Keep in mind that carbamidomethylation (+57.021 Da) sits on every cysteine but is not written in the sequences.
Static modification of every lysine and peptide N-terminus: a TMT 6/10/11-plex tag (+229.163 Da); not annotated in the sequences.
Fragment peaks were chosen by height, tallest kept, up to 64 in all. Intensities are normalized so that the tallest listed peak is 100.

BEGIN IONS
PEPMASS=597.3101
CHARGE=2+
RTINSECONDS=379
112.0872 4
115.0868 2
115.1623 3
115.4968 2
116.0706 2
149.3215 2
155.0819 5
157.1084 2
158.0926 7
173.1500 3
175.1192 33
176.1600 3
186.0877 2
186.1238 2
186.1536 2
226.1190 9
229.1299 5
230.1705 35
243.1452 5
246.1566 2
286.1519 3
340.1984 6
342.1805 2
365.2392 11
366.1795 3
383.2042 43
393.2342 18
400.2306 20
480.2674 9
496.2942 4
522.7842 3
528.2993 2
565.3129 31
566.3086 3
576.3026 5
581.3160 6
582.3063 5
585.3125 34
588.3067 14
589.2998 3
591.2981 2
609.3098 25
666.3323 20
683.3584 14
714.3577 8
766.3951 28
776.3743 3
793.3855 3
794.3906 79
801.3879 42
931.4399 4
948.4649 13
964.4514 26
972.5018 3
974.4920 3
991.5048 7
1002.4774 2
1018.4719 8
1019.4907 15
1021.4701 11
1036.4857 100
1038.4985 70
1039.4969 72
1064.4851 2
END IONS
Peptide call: YSEGQPGAR
Confidence in the match: almost certain
Elemental formula: C48[13C]4H81N14[15N]O17
Error: +1.4 ppm
Explained intensity: 53%
Cleavages seen: 7 of 8
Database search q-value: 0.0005
Source protein: Serine hydroxymethyltransferase (CHLRE_06g293950v5, A0A2K3DQH9)
Position in protein: 75-83
Protein's organism: Chlamydomonas reinhardtii
Residues whose order the peaks leave open: P6-G7
What each peak is:
ion	m/z
immonium R-NH3	112.0872
PG internal	155.0819
y1-H2O	157.1084
y1-NH3	158.0926
y1	175.1192
GQ internal	186.0877
QP internal	226.1190
y2-NH3	229.1299
intact tag	230.1705
y2	246.1566
y3-NH3	286.1519
a1	365.2392
y4-NH3	383.2042
b1	393.2342
y4	400.2306
b2	480.2674
a3	581.3160
y6	585.3125
p-H2O(2+)	588.3067
b3-H2O	591.2981
b3	609.3098
b4	666.3323
y7	714.3577
a5	766.3951
b5-H2O	776.3743
b5	794.3906
y8	801.3879
b7-NH3	931.4399
b7	948.4649
b8-NH3	1002.4774

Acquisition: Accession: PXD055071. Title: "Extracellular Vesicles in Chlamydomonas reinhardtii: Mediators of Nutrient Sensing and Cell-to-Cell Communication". Sampled organism(s): Chlamydomonas reinhardtii. Conditions of this sample: material: extracellular vesicles from culture medium. Digestion of the proteins employed trypsin. Spectra were acquired by HCD fragmentation; the instrument was Orbitrap Fusion.